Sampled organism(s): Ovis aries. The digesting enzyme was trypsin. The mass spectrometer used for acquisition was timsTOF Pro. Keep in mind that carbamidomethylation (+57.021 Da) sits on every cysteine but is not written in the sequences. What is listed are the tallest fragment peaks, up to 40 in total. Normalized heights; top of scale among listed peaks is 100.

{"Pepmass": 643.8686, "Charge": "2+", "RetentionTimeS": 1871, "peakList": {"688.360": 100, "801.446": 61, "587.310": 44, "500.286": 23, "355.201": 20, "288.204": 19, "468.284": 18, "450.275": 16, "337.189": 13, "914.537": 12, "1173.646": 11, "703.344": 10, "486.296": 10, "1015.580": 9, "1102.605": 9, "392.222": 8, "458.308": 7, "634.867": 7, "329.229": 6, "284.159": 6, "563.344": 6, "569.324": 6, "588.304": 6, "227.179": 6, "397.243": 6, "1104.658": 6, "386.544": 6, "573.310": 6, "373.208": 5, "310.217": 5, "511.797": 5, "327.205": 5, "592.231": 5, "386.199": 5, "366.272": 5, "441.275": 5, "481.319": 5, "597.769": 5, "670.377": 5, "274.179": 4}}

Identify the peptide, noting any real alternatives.
1. IASTILTSPDLR - firm

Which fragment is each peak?
- 288.204: y(2)
- 355.201: b(4)-H2O
- 373.208: b(4)
- 386.199: y(3)-NH3
- 392.222: y(7)-H2O(2+)
- 468.284: b(5)-H2O
- 486.296: b(5)
- 500.286: y(4)
- 587.310: y(5)
- 634.867: precursor-H2O(2+)
- 688.360: y(6)
- 801.446: y(7)
- 914.537: y(8)
- 1015.580: y(9)
- 1102.605: y(10)
- 1173.646: y(11)

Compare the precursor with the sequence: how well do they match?
The m/z should be 643.8694 in theory, so the error is -1.2 ppm.

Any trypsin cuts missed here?
None.